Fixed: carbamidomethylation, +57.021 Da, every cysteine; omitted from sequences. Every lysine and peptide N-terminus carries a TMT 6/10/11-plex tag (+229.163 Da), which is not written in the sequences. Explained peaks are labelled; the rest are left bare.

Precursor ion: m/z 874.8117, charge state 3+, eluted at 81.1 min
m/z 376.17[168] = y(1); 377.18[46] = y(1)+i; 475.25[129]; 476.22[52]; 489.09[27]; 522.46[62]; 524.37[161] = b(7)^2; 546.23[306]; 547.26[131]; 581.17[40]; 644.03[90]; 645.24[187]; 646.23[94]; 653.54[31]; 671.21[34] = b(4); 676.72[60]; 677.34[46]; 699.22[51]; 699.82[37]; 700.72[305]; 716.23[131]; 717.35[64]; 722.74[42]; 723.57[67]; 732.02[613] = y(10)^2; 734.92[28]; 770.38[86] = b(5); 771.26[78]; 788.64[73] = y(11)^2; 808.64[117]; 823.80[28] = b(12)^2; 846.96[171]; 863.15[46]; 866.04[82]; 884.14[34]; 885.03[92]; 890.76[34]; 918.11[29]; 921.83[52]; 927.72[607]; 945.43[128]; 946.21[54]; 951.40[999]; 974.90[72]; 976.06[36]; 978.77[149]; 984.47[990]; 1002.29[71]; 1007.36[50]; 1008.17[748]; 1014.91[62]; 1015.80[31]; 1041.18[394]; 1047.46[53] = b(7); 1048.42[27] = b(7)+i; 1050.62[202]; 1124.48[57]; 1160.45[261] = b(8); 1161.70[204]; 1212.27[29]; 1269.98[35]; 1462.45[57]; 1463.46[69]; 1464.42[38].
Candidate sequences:
1. TNLIVNYLPQNM[Oxidation]TQEELK 90%
Elemental formula: C110[13C]8H194N26[15N]2O36S
Calculated mass: 2621.4140 Da
Mass error: -0.3 ppm
Intensity explained: 17%
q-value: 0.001
Organism: Mus musculus
Observed mass: 2621.413 Da

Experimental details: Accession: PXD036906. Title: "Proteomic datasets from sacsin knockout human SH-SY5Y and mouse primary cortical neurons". The origin of the sample is Mus musculus. The proteins were cleaved with trypsin. Note that fragmentation was by CID. Fragments were measured at unit resolution, so match them within 0.5 m/z.